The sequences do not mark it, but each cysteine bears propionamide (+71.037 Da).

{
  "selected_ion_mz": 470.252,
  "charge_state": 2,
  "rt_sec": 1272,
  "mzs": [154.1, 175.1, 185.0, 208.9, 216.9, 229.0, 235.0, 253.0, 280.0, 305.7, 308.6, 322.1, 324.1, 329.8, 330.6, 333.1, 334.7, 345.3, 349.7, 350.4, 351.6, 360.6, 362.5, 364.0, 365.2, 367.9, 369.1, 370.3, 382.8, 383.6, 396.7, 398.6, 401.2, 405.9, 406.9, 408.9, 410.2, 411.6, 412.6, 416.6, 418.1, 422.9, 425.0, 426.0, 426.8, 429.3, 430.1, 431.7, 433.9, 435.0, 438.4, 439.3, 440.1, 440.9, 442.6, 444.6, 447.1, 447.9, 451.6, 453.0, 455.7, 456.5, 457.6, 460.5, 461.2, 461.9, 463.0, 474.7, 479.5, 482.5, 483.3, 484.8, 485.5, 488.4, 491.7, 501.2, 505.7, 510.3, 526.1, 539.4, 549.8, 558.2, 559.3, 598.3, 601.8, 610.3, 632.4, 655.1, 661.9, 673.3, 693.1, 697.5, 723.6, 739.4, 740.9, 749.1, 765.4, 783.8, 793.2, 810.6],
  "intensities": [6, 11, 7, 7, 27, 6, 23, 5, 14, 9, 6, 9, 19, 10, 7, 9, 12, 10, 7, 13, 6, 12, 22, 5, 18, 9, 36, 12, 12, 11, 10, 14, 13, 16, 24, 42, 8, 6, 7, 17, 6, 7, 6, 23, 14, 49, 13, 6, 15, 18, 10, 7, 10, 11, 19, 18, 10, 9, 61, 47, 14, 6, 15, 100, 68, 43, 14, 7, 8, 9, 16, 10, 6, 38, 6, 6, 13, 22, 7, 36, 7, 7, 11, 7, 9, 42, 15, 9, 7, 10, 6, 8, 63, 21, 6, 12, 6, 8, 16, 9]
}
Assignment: SEIAGIGHR
ID confidence: 99%
PTMs: none
Formula: C39H66N14O13
Calculated mass: 938.4934 Da
Cleavages seen: 6 of 8
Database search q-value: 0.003
Protein match: Acetate kinase (ackA, A0ABQ0EBJ5)
Protein positions: 87-95
Organism: Desulfovibrio falkowii
Neutral mass: 938.489 Da
Order taken from the database: S1-E2, G7-H8
Fragment annotation: 175.1 = y1+, 216.9 = b2+, 369.1 = y3+, 370.3 = y3+ M+1, 401.2 = b4+, 461.2 = precursor-H2O++, 482.5 = y4+, 539.4 = y5+, 610.3 = y6+, 723.6 = y7+, 765.4 = b8+

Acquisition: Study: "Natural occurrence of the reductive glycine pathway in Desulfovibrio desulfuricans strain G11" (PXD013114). The analysed material came from Desulfovibrio falkowii. Experimental condition: strain: G11 (DSM 7057); material: cells; medium: heterotrophic (acetate/H2/CO2/sulphate); time: late exponential phase. Digestion protease: trypsin. The peptide ions were fragmented by CID; the mass spectrometer was LTQ Orbitrap. Fragment m/z values are accurate only to about 0.5.